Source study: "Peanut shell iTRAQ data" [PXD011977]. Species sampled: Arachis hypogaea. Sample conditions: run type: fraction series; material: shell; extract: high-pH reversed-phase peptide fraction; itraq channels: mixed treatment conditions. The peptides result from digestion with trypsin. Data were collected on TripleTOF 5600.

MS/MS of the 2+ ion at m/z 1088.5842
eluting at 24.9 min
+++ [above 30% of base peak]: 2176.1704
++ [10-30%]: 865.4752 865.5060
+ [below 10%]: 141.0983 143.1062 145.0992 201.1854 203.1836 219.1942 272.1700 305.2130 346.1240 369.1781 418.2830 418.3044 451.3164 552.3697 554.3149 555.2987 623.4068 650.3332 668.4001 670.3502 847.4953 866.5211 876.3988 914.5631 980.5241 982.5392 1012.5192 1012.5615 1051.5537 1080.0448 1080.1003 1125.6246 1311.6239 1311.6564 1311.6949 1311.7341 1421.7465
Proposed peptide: (+304.21)-ISYSQEIADPTLPANPR
Conf.: 99%
Alternative assignments: none
Modified residues: an iTRAQ 8-plex tag on the N-terminus | Monoisotopic mass: 2175.1479 Da | Intensity explained: 62% | Neutral mass: 2175.154 Da
Fragment assignments: y2 272.17 | cleaved tag 305.21 | b1 418.30 | y5 554.31 | b3 668.40 | y8-H2O 847.50 | y8 865.48 | y9 980.52 | b6 1012.52 | y10 1051.55 | b7 1125.62 | b9 1311.66 | y13 1421.75 | precursor 2176.17